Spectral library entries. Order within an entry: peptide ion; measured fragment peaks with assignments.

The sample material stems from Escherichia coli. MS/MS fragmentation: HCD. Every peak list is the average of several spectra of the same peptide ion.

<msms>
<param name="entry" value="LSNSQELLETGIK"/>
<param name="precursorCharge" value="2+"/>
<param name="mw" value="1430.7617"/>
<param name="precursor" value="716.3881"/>
<moz>110.071 120.079 124.559 129.100 129.109 130.085 136.074 136.085 143.117 147.111 153.354 157.503 159.075 169.132 173.127 175.117 178.312 178.331 183.110 183.148 185.090 185.163 193.012 197.126 200.138 201.121 226.761 258.107 260.193 317.217 357.245 360.188 417.167 418.259 457.241 520.305 521.315 529.291 547.303 561.550 570.326 606.234 660.385 773.467 867.427 884.514 902.503 944.482 1013.549 1030.570 1117.597 1232.621</moz>
<intensity>7 13 5 14 3 8 16 4 5 16 5 4 6 9 10 13 69 8 5 10 6 6 4 17 7 14 5 5 8 10 100 16 6 19 10 41 9 6 22 6 7 7 24 24 8 7 37 7 14 8 18 8</intensity>
<ion>"" "" "" "y1-H2O" "" "y1-NH3" "" "" "" "y1" "" "" "" "" "a2" "" "" "" "b2-H2O" "" "" "" "" "" "" "b2" "" "" "y2" "y3" "" "" "SNSQ internal" "y4" "" "" "" "y5-H2O" "y5" "" "" "" "y6" "y7" "" "" "y8" "" "y9-NH3" "y9" "y10" ""</ion>
</msms>
Chance of being right: 99%

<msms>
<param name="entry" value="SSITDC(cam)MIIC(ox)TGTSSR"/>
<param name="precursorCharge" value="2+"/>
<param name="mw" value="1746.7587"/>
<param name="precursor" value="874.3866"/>
<moz>120.082 129.104 136.077 147.077 147.114 155.082 169.135 173.130 175.072 175.120 183.151 197.130 200.142 201.125 211.146 215.141 217.084 217.139 229.156 244.131 270.147 272.173 280.167 298.178 349.186 355.201 371.196 389.207 397.246 450.231 507.253 512.288 544.303 608.305 677.335 678.329 698.389 711.310 727.308 727.452 773.398 781.434 787.420 790.399 822.380 823.383 836.378 840.383 841.398 845.444 890.514 1024.365 1035.525 1085.527 1167.510 1168.501 1186.519 1244.704 1267.563 1282.526 1283.533 1383.576 1384.579 1402.603</moz>
<intensity>20 30 16 10 9 10 9 10 14 27 21 8 11 12 21 29 8 8 8 11 43 14 8 11 13 8 8 17 10 8 17 7 47 20 18 13 9 12 13 14 8 8 8 9 9 9 10 10 9 100 11 8 9 9 16 36 12 12 10 8 21 14 33 23</intensity>
<ion>"" "" "" "a2" "" "" "" "" "b2" "y1" "" "" "" "" "" "" "" "" "" "" "b3-H2O" "" "" "" "y3" "" "b4-H2O" "b4" "" "y4" "y5" "" "" "y6" "" "" "" "" "y7" "" "" "" "" "" "y8-H2O" "" "" "y8" "y8 iso1" "" "" "" "" "" "" "" "" "" "" "" "" "" "" ""</ion>
</msms>
Chance of being right: 99%

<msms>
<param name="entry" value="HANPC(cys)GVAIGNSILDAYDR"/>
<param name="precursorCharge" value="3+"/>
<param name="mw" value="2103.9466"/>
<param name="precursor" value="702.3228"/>
<moz>110.070 120.080 129.101 130.085 136.074 157.133 159.090 175.117 178.318 323.143 345.221 385.655 443.227 524.241 573.325 639.268 752.350 798.297 865.432 869.326 870.342 952.458 982.409 1066.507 1106.506 1123.524</moz>
<intensity>16 20 16 10 24 12 31 28 100 17 14 13 17 40 12 43 79 18 28 41 17 20 15 15 24 52</intensity>
<ion>"imm(H)" "" "" "" "imm(Y)" "" "" "y1" "" "b3" "" "" "" "y4" "" "y5" "y6" "b7" "y7" "b8" "b8 iso1" "y8" "b9" "y9" "y10-NH3" "y10"</ion>
</msms>
Chance of being right: 99%

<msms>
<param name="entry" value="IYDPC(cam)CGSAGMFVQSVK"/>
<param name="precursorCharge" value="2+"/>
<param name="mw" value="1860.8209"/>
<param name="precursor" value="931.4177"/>
<moz>129.103 130.087 136.077 143.119 147.114 167.083 171.114 175.120 185.094 185.165 211.146 213.088 218.152 230.115 242.151 244.132 246.183 249.162 277.156 282.110 302.065 314.083 319.141 333.217 337.224 345.228 365.220 392.184 449.229 461.277 486.260 505.251 560.347 594.329 706.318 707.423 763.833 838.456 852.287 862.411 869.491 895.477 901.493 901.964 902.483 951.367 965.569 966.530 967.513 990.500 1094.527 1095.507 1110.576 1127.567 1213.587 1231.554 1243.563 1245.556 1269.552 1314.577 1344.659 1411.626 1443.726 1526.658</moz>
<intensity>17 7 39 13 21 9 30 12 15 7 7 6 12 9 9 21 7 58 22 7 14 9 7 22 8 6 13 24 6 21 8 7 15 25 100 21 23 50 7 74 14 33 93 19 37 9 9 23 6 8 14 7 16 6 9 12 8 14 8 38 7 74 7 23</intensity>
<ion>"y1-H2O" "y1-NH3" "imm(Y)" "" "y1" "" "" "" "" "" "" "" "" "" "" "" "y2" "a2" "b2" "" "" "" "" "y3" "" "" "" "b3" "" "y4" "" "" "y5" "" "" "y6" "" "y7" "" "" "" "y8" "" "" "" "" "" "y9" "" "" "" "" "y11" "" "y12" "" "" "" "" "" "" "" "" ""</ion>
</msms>
Chance of being right: 99%